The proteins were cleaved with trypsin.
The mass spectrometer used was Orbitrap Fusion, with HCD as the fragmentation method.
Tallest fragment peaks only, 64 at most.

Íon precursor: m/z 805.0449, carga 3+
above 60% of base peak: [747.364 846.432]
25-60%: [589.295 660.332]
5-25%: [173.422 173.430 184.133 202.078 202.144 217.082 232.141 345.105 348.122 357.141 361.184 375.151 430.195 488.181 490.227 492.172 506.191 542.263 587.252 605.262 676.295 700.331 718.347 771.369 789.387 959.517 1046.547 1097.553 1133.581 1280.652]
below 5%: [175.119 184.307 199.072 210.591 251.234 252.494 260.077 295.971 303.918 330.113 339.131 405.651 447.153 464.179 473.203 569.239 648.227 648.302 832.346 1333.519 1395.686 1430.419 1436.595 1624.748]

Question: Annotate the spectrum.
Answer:
175.119 y1+ +R
232.141 y2+ +G
361.184 y3+ +E
490.227 y4+ +E
589.295 y5+ +V
660.332 y6+ +A
747.364 y7+ +S
846.432 y8+ +V
959.517 y9+ +I
1046.547 y10+ +S
1133.581 y11+ +S
1280.652 y12+ +F
1624.748 y15+ +DDN
375.151 b4+
506.191 b5+ +M
605.262 b6+ +V
718.347 b7+ +L
789.387 b8+ +A
473.203 y4-NH3+
357.141 b4-H2O+
488.181 b5-H2O+
587.252 b6-H2O+
700.331 b7-H2O+
771.369 b8-H2O+
1436.595 b14-H2O+
199.072 internal-SE-H2O
217.082 internal-SE
330.113 internal-SEM-H2O
345.105 internal-DDN
348.122 internal-SEM
464.179 internal-DNFS
492.172 internal-DDNF

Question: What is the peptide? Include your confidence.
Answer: SASEMVLADDNFSSIVSAVEEGR, confident, 99%

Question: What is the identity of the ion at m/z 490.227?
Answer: m/z 490.227: y4+, the last 4 residues (EEGR), charge 1+.

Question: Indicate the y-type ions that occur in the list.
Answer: y1, y2, y3, y4, y5, y6, y7, y8, y9, y10, y11, y12 and y15.